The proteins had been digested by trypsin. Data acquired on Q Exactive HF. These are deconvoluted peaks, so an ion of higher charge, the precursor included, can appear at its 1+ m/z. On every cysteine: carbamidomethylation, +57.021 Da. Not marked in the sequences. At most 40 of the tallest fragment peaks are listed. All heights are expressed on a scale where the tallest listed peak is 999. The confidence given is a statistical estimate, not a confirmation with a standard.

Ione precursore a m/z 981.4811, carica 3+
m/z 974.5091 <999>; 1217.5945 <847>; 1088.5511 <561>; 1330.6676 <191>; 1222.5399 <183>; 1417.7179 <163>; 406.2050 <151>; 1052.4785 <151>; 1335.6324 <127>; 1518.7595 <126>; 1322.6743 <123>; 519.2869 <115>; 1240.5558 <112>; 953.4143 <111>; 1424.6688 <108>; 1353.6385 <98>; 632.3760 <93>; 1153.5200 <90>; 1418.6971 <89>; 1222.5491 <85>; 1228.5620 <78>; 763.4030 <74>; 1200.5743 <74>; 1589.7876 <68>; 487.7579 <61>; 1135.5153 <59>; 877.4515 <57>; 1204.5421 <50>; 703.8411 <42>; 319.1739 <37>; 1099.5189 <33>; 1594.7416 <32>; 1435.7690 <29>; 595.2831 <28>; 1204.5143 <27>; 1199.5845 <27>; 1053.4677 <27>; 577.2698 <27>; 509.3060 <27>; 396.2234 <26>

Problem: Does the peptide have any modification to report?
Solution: Yes. Present: deamidation on N7.

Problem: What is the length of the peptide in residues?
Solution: 28 residues long.

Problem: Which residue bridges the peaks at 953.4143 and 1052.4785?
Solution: Delta = 99.0642; match: valine (V) (residue mass 99.0684).

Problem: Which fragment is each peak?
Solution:
319.1739 y3 +GSR
406.2050 y4 +S
519.2869 y5 +L
632.3760 y6 +L
763.4030 y7 +M
877.4515 y8 +N
974.5091 y9 +P
487.7579 y9^2
1088.5511 y10 +N
1217.5945 y11 +E
1330.6676 y12 +I
1417.7179 y13 +S
1518.7595 y14 +T
1589.7876 y15 +A
595.2831 b6
953.4143 b9 +N(+0.98)GW
1052.4785 b10 +V
1153.5200 b11 +T
577.2698 b11^2
1240.5558 b12 +S
1353.6385 b13 +L
1424.6688 b14 +A
1199.5845 y11-18
1200.5743 y11-17
1135.5153 b11-18
1222.5491 b12-18
1335.6324 b13-18
703.8411 b14-18^2
1594.7416 b16-18

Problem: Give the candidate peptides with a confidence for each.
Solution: GTLEGHN(+0.98)GWVTSLATSIENPNMLLSGSR 95%

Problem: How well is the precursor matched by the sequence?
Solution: The calculated m/z comes out at 981.4819, for an error of -0.9 ppm.

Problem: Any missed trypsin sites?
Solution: None.

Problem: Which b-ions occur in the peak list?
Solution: b6, b9, b10, b11, b12, b13 and b14.

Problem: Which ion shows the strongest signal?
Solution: The ion at m/z 974.5091 is y9, corresponding to the last 9 residues (PNMLLSGSR), charge 1+.